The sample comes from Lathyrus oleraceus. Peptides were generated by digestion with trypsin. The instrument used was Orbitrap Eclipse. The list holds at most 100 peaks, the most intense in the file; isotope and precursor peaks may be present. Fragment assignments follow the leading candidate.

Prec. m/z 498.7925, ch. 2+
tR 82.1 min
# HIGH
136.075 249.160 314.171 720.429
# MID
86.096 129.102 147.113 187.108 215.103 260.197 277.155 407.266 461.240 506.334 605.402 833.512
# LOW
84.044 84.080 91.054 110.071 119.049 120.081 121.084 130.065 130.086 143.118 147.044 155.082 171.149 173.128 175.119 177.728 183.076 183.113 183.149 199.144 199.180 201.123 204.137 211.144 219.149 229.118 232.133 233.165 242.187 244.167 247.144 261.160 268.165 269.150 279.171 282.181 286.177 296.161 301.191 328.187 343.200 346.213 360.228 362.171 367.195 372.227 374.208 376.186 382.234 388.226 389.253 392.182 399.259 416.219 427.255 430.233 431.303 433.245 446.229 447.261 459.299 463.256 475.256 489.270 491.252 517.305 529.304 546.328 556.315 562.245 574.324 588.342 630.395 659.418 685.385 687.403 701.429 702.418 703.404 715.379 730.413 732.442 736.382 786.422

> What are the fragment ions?
y1 +K	147.11
y2 +L	260.20
y3 +F	407.27
y4 +V	506.33
y5 +V	605.40
y6 +D	720.43
y7 +L	833.51
b2 +YL	277.16
b3 +D	392.18
b4 +V	491.25
y1-H2O	129.10
y1-NH3	130.09
y2-H2O	242.19
y3-H2O	389.25
y6-H2O	702.42
y6-NH3	703.40
a2	249.16
a4	463.26
int. VV-CO	171.15
int. DV-CO	187.11
int. VV	199.14
int. LD-CO	201.12
int. DV	215.10
int. VF-CO	219.15
int. LD	229.12
int. FL-CO	233.17
int. VF	247.14
int. FL	261.16
int. DVV	314.17
int. LDV	328.19
int. VVF	346.21
int. VFL	360.23
int. LDVV	427.26
int. VVFL	459.30
int. DVVF	461.24
immonium K-NH3	84.08
immonium L/I	86.10
immonium F	120.08
immonium Y	136.08
immonium F iso1	121.08

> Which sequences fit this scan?
YLDVVFLK (confidence 99%)

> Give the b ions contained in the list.
b2, b3 and b4.

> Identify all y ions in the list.
y1, y2, y3, y4, y5, y6 and y7.